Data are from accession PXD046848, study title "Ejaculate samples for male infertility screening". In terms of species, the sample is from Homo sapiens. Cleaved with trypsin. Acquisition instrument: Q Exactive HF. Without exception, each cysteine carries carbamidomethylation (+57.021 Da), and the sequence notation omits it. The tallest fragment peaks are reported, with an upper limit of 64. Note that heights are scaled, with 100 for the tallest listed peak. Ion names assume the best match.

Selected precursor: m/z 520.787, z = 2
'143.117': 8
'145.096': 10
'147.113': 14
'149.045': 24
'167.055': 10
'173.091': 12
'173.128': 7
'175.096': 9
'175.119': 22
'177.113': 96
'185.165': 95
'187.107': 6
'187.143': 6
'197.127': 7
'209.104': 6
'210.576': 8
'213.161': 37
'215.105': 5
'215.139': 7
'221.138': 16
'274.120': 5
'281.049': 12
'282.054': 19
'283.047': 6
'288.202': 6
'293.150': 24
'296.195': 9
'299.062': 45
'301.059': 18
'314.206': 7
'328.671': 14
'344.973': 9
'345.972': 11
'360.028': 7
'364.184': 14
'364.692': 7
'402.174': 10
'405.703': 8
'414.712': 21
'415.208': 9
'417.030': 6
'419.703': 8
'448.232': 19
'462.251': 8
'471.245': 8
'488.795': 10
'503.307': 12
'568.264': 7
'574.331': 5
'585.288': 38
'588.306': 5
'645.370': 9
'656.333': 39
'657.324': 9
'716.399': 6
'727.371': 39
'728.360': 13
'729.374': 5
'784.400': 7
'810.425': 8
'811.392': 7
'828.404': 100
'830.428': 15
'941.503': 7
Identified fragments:
  175.12 y1
  288.20 y2
  448.23 y3
  585.29 y4
  293.15 y4²⁺
  656.33 y5
  328.67 y5²⁺
  727.37 y6
  364.18 y6²⁺
  828.40 y7
  414.71 y7²⁺
  941.50 y8
  471.25 y8²⁺
  213.16 b2
  314.21 b3
  568.26 y4-NH3
  811.39 y7-NH3
  405.70 y7-H2O²⁺
  462.25 y8-H2O²⁺
  296.20 b3-H2O
  185.17 a2
  145.10 int TA-CO
  173.09 int TA
  187.14 int LT-CO
  197.13 int LT-H2O
  209.10 int AH
  215.14 int LT
  274.12 int CI
Possible peptides:
#1 VLTAAHCIR [good]
#2 VLTAAHCLR [speculative]
Modified residues: only the fixed ones
Elemental formula: C44H77N15O12S
Monoisotopic mass: 1039.5597 Da
Backbone bonds with an ion: 8 of 8
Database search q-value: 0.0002
Neutral mass: 1039.559 Da
Termini: one end was not made by the enzyme
Stretches of unproven order: none